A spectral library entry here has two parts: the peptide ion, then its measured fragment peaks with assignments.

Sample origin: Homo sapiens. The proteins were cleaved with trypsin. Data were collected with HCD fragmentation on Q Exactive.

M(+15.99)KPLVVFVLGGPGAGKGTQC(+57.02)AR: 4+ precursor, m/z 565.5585
120.073;3
120.081;63 immonium F
127.039;3
127.087;4 int. GP-CO
129.055;7
129.103;17
133.086;9
143.071;4
155.070;2
155.082;11 int. GP
165.076;3
171.113;2 int. LG
172.108;10
173.129;2
175.119;13 y1
183.150;3 int. PL-CO
185.165;3
186.087;3 int. GAG
186.124;8 int. GK
211.144;9 int. PL
212.103;4 int. GGP
217.134;11
219.150;13 int. VF-CO
226.119;3 int. PGA
238.120;3
245.128;9
247.144;10 int. VF
255.146;7
269.125;3 int. GGPG
276.138;3 b2
283.140;15 int. GPGA
288.203;70
301.189;2
310.213;11 int. PLV
312.166;4
340.162;12
342.711;3 b6²⁺
366.708;3
368.187;4 y11³⁺
368.519;6
375.207;2
402.251;2
403.232;3
406.183;3 y3
409.280;9 int. PLVV
410.707;4 y7²⁺
411.236;7 int. PGAGK
416.243;14 b7²⁺
430.208;3 y8-H2O²⁺
439.219;7 y8²⁺
451.781;2
465.780;3 b8²⁺
474.266;4
474.741;6 y9²⁺
483.752;3
492.268;38
493.265;2
503.251;9 y10²⁺
522.264;2
525.281;3
534.252;4 y4
542.771;3 y11-H2O²⁺
548.290;3
551.775;40 y11²⁺
553.765;2
556.350;3 int. PLVVF
557.356;6
559.913;3
580.288;29 y12²⁺
585.342;16 b5
588.314;14
599.793;2 y13-H2O²⁺
600.291;7 y13-NH3²⁺
608.695;3
608.796;100 y13²⁺
625.383;3
635.298;3 y5
652.565;4
656.422;3 a6
665.339;55 y14²⁺
684.413;32 b6
686.409;3
692.314;44 y6
696.326;7
701.394;15
714.878;12 y15²⁺
715.869;6
732.412;13
767.478;4 b7-CH4SO
788.408;3 y16²⁺
820.409;6 y7
821.429;2
829.459;3
831.481;43 b7
843.399;15
877.429;31 y8
886.472;21
930.553;14 b8
948.466;3 y9
1005.497;4 y10
Estimated probability: 99%

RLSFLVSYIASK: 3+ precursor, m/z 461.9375
120.081;6 immonium F
129.103;7 y1-H2O
132.057;1
133.086;5
136.076;10 immonium Y
143.118;1
147.113;3 y1
149.045;3
167.056;12
175.097;1
177.112;4
216.135;2 y2-H2O
223.064;2
223.108;11 int. SY-CO
225.044;4
234.145;14 y2
239.093;2
249.161;2
251.103;8 int. SY
271.116;2
287.080;2
287.171;1 y3-H2O
299.064;2
305.183;16 y3
327.140;1
332.160;1
341.020;7
357.226;5 b3
359.028;100
364.185;5 int. SYI
405.992;1
417.216;2
418.268;11 y4
429.089;44
435.221;2 int. SYIA
444.255;1
445.123;8
476.301;13 a4
504.294;38 b4
581.329;4 y5
589.383;18 a5
617.377;40 b5
668.362;23 y6
688.445;1
716.447;7 b6
727.868;1
767.440;7
958.837;2
Estimated probability: 99%

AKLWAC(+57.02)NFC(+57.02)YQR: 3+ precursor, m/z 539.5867
120.081;60 immonium F
125.060;4
127.040;10
129.055;14
129.064;4
129.102;75
130.066;7
130.087;5
133.043;11 immonium C(cam)
133.087;11
136.069;4
136.076;46 immonium Y
141.055;17
141.103;6
143.072;11
147.114;8
155.070;5
158.093;7 y1-NH3
159.066;14
159.092;9 immonium W
165.077;18
171.066;27
175.120;47 y1
183.065;7
183.150;36
185.082;10
189.077;7
193.100;6
200.141;28 b2
211.129;6
211.144;56
213.900;6
215.141;7
216.124;12
217.105;5
251.138;7
278.554;6
283.056;6
286.152;12 y2-NH3
295.216;8 b3-H2O
300.064;15
300.174;11
301.063;16
303.179;15 y2
330.206;9
341.221;41
427.256;75
457.371;7
466.243;87 y3
488.919;7
499.306;11 b4
501.270;15
516.442;9
519.611;12
523.615;14
523.781;65
523.946;90
531.287;62
531.454;51
552.315;8
570.343;9 b5
597.321;9
619.133;9
619.325;9
619.934;9
626.272;100 y4
627.283;12
773.347;35 y5
Estimated probability: 99%